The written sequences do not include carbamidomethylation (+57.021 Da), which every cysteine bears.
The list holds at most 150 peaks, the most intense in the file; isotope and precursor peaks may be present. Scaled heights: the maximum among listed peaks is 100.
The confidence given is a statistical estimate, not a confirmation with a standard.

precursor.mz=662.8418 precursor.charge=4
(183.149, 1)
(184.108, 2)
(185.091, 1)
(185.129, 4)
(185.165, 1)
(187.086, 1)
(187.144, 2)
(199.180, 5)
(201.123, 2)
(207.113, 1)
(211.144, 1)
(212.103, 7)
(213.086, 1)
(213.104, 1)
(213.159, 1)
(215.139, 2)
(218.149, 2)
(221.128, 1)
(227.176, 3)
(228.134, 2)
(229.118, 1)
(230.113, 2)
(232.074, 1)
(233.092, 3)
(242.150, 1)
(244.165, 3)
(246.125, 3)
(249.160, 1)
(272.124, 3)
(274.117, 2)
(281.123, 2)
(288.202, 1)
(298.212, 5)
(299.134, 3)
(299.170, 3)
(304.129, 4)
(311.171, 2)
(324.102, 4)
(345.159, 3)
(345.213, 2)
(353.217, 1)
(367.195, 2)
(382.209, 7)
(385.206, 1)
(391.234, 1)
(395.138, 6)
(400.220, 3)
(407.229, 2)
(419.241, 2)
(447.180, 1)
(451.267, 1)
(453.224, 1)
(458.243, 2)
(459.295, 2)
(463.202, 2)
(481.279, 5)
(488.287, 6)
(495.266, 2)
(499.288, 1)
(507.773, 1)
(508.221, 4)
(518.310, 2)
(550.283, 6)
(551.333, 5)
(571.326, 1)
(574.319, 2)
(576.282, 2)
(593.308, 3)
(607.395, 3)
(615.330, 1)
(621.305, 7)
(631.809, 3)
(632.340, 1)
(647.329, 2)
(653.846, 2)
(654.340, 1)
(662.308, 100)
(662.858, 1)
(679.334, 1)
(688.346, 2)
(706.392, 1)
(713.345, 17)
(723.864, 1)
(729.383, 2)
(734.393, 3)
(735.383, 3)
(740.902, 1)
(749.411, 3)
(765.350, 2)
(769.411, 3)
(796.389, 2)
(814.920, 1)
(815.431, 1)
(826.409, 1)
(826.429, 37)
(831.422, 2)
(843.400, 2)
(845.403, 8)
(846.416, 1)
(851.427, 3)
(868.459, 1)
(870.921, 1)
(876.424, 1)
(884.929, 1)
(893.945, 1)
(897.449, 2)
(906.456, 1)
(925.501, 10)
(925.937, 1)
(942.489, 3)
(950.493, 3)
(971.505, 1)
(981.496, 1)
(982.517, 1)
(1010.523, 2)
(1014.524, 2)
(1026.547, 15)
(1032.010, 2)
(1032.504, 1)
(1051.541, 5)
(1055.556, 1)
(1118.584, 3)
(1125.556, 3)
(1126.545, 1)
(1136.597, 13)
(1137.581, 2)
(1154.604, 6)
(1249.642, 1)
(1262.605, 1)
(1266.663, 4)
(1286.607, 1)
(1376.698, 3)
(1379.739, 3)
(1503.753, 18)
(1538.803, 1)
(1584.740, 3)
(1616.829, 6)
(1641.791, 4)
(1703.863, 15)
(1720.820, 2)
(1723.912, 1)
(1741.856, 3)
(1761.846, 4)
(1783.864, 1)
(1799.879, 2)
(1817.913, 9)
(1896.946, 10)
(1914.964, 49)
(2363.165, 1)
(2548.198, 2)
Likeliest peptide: YCALLIPNSLGALHDLAHDDQLAK
Certainty: confident
Elemental formula: C117H186N32O36S; Precursor mass error: -1.8 ppm; Intensity explained: 30%; Bonds covered: 19 of 23; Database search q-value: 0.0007; Protein's organism: Nematostella vectensis; Measured neutral mass: 2647.338 Da; Stretches of unproven order: Y1-C2, H18-D19, Q21-L22, A23-K24
Annotated peaks:
y2-NH3 201.123
y2 218.149
int(LGA) 242.150
int(PNS-H2O) 281.123
int(ALL) 298.212
int(PNS) 299.134
b2 324.102
int(CAL) 345.159
b3 395.138
int(CALL) 458.243
y4 459.295
b4 508.221
y5 574.319
a5 593.308
b5 621.305
y11++ 631.809
y12++ 688.346
a6 706.392
y13++ 723.864
b6 734.393
y7 826.409
y8 897.449
b18-H2O++ 971.505
y9 1010.523
y19++ 1014.524
y10 1125.556
y22-NH3++ 1154.604
y11 1262.605
y14 1503.753
y15 1616.829
y16 1703.863
y17-H2O 1799.879
y17 1817.913
y18-H2O 1896.946
y18 1914.964

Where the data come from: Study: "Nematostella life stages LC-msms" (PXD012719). The biological source of the sample is Nematostella vectensis. Protease: trypsin. The mass spectrometer used for acquisition was Q Exactive. Charge deconvolution was applied to those fragments whose charge was readable.